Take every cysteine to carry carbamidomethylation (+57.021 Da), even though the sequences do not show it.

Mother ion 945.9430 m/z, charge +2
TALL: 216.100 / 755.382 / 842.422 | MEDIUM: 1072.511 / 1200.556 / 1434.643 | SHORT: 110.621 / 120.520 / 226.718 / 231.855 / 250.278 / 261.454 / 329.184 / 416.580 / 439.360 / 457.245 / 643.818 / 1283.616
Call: SQLQSM[Oxidation]QTESPGPSGNAR
Confidence: 0.90
PTMs: oxidation on M6; Elemental formula: C74H123N25O31S; From protein: Transmembrane protein 139 (TMEM139, Q8IV31); Location: 65-82; Taxon: Homo sapiens; Neutral mass: 1889.871 Da
Identified fragments: 755.382 y(8); 842.422 y(9); 216.100 b(2); 1072.511 y(11); 1200.556 y(12); 1434.643 y(14); 1283.616 y(13)-CH4SO; 457.245 b(4); 329.184 b(3)

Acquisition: The origin of the sample is Homo sapiens. Proteolysis was carried out with trypsin. Fragmented using HCD.